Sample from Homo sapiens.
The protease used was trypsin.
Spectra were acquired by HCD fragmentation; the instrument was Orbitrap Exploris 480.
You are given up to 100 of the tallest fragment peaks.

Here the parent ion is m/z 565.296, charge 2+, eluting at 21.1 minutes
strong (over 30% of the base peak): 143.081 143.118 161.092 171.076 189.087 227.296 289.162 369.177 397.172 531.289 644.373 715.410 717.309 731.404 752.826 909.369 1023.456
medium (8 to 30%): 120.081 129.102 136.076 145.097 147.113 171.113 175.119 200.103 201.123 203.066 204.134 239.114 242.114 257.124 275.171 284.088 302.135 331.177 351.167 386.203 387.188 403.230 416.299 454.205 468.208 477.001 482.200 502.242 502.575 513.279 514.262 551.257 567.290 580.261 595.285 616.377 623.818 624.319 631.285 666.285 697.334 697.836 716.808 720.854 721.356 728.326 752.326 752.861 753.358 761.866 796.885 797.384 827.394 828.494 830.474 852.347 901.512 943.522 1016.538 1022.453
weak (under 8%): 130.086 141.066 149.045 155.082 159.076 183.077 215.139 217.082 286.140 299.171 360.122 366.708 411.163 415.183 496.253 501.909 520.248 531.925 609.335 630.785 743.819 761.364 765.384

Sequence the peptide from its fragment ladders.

The precursor ion at m/z 565.296 carries charge 2+, so its neutral mass is 1128.577 Da.

y series from the C-terminal end, starting value H2O + H+ (19.018):
y1 147.113: +128.095 = K
y2 204.134: +57.021 = G
y3 275.171: +71.037 = A
y4 403.230: +128.059 = Q
y5 531.289: +128.059 = Q
y6 644.373: +113.084 = L/I
y7 715.410: +71.037 = A
y8 828.494: +113.084 = L/I
y9 943.522: +115.028 = maybe D
Subtract the last y ion from the whole peptide (MH+): 186.06 = a gap that may be W, or A + D, or E + G (this step gives no order)

The steps fix (186.06 Da)(115.028 Da)LALQQAGK, where a mass stands for residues that they leave open. Mass does not tell L from I, so L stands for either.

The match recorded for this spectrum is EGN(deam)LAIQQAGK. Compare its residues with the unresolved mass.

Gap 186.06 -> EG (186.064)
Gap 115.028 -> N(deam) (115.027)
The whole peptide comes to 1128.578 Da, against 1128.577 measured.

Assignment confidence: confident
Fragment ions: 129.102: y1-H2O; 130.086: y1-NH3; 147.113: y1; 159.076: a2; 204.134: y2; 257.124: int QAG; 275.171: y3; 284.088: b3-H2O; 286.140: int GN(deam)L; 386.203: y4-NH3; 387.188: a4; 397.172: b4-H2O; 403.230: y4; 415.183: b4; 468.208: b5-H2O; 514.262: y5-NH3; 531.289: y5; 644.373: y6; 715.410: y7; 828.494: y8; 943.522: y9